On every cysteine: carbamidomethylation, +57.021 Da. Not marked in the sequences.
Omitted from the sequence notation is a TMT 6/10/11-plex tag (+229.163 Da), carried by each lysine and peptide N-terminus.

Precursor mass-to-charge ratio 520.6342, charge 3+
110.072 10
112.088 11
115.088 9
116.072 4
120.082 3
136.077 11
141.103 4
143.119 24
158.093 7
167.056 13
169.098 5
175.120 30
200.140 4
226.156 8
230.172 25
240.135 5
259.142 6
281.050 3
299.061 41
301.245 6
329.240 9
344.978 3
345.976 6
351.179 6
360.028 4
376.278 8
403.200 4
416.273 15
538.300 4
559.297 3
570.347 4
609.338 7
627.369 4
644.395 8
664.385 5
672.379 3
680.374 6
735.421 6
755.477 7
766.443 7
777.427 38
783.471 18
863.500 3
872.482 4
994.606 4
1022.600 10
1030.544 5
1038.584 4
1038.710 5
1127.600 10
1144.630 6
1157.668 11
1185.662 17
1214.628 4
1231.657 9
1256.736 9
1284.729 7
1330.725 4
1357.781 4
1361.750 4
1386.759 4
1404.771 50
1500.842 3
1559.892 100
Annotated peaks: {"y1 +R": 175.120, "y4 +YVT": 538.300, "y5 +A": 609.338, "y6 +A": 680.374, "y7 +P": 777.427, "y11": 1144.630, "y12 +S": 1231.657, "b1 +V": 329.240, "b2 +S": 416.273, "b4 +PG": 570.347, "b5 +G": 627.369, "b6 +R": 783.471, "b9 +PAA": 1022.600, "b10 +Y": 1185.662, "b11 +V": 1284.729, "y1-NH3": 158.093, "y2-NH3": 259.142, "y10-NH3": 1030.544, "y11-NH3": 1127.600, "y12-NH3": 1214.628, "b6-NH3": 766.443, "b7-NH3": 863.500, "a1": 301.245, "a6": 755.477, "a9": 994.606, "a10": 1157.668, "a11": 1256.736, "prec": 1559.892, "internal-PAA": 240.135, "internal-PAAY": 403.200, "immonium R-NH3": 112.088, "immonium Y": 136.077, "tag ion": 230.172}
Ranking:
  VSPGGRPAAYVTR (confidence 99%)
Modified residues: only the fixed ones; Calculated monoisotopic mass: 1558.8783 Da; Intensity explained: 61%; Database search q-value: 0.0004; Protein match: Glycosyl hydrolase (H16_B2250, Q0JYZ2); Residues the ladder does not order: P3-G4

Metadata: The sample analysed here came from Cupriavidus necator H16. The sample: strain: H16; material: cells. Digest: trypsin. Spectra were acquired on Q Exactive. Note that fragments of known charge are reported as if singly charged.